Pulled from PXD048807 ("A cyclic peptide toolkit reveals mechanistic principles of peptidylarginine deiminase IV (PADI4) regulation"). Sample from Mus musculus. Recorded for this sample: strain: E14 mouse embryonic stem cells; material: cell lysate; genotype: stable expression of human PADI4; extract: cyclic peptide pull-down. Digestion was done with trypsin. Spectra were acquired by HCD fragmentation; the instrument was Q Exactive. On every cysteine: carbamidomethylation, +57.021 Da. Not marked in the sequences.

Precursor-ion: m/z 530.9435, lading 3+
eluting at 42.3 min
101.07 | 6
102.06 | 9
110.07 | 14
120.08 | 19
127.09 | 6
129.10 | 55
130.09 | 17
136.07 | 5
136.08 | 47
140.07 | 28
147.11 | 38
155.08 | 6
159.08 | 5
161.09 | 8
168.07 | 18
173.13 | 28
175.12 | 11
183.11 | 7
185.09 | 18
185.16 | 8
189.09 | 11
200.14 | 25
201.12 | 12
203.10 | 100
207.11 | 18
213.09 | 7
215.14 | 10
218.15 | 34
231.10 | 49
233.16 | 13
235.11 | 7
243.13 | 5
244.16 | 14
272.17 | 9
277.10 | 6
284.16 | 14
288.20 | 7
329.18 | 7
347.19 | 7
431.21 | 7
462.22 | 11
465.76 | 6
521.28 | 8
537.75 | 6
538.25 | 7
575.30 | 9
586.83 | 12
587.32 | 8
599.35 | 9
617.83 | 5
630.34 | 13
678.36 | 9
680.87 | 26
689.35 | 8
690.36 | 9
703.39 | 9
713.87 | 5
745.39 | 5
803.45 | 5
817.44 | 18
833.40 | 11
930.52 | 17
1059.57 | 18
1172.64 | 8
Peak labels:
y1 +K: 147.11
y2 +A: 218.15
y3 +E: 347.19
y4 +D: 462.22
y5 +L: 575.30
y6 +K: 703.39
y7 +N: 817.44
y8 +L: 930.52
y8^2+: 465.76
y9 +E: 1059.57
y10 +I: 1172.64
y10^2+: 586.83
y11^2+ +S: 630.34
y12^2+ +T: 680.87
y13^2+ +E: 745.39
b2 +TE: 231.10
y1-H2O: 129.10
y1-NH3: 130.09
y2-H2O: 200.14
y2-NH3: 201.12
y3-H2O: 329.18
y9-H2O^2+: 521.28
b2-H2O: 213.09
a2: 203.10
internal TS-CO: 161.09
internal TS: 189.09
internal IE-CO: 215.14
internal IE: 243.13
internal ETSI: 431.21
immonium E: 102.06
Proposed peptide: TETSIELNKLDEAK (very strong)
Modified residues: none | Theoretical neutral mass: 1589.8148 Da | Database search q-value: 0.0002 | Protein: Telomere-associated protein RIF1 (Rif1, Q6PR54) | Location: 2035-2048